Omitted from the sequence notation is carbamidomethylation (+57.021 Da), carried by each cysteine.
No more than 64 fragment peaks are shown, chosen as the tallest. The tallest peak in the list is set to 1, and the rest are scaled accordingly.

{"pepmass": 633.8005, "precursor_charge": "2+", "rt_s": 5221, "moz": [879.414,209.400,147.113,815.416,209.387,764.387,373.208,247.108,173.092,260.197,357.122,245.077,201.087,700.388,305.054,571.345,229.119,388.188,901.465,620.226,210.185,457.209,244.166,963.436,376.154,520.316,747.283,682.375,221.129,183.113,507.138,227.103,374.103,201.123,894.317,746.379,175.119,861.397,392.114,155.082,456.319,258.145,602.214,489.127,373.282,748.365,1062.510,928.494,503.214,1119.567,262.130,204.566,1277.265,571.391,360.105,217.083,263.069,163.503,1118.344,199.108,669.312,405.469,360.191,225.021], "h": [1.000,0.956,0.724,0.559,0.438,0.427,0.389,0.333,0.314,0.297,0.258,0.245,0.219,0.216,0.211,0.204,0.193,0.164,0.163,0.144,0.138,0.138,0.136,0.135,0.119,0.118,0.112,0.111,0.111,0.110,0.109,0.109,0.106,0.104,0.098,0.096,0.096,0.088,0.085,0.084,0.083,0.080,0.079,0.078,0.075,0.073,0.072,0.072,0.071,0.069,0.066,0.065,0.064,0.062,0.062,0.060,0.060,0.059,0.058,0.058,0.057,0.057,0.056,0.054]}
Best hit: (pyro)-QYLDEDM(ox)LLK
Est. probability: 0.99
Not ruled out: n/a
Modifications: cyclisation to pyroglutamate on the N-terminus and oxidation on M7 | Formula: C56H87N11O20S | Error: +1.2 ppm | Intensity explained: 47% | Neutral mass: 1265.586 Da
Assigned peaks: 147.113 y1; 260.197 y2; 373.282 y3; 520.316 y4; 764.387 y6; 879.414 y7; 388.188 b3; 503.214 b4; 747.283 b6; 894.317 b7; 456.319 y4-CH4SO; 571.345 y5-CH4SO; 700.388 y6-CH4SO; 746.379 y6-H2O; 815.416 y7-CH4SO; 861.397 y7-H2O; 928.494 y8-CH4SO; 247.108 a2; 360.191 a3; 360.105 internal-DED; 374.103 internal-EDM(ox)-H2O; 376.154 internal-DM(ox)L; 392.114 internal-EDM(ox); 507.138 internal-DEDM(ox)

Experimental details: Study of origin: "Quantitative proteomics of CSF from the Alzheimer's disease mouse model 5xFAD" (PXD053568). The sample originates from Mus musculus. Experimental condition: material: cerebrospinal fluid. The digestion used trypsin. The spectra come from Q Exactive HF, and fragmentation was by HCD.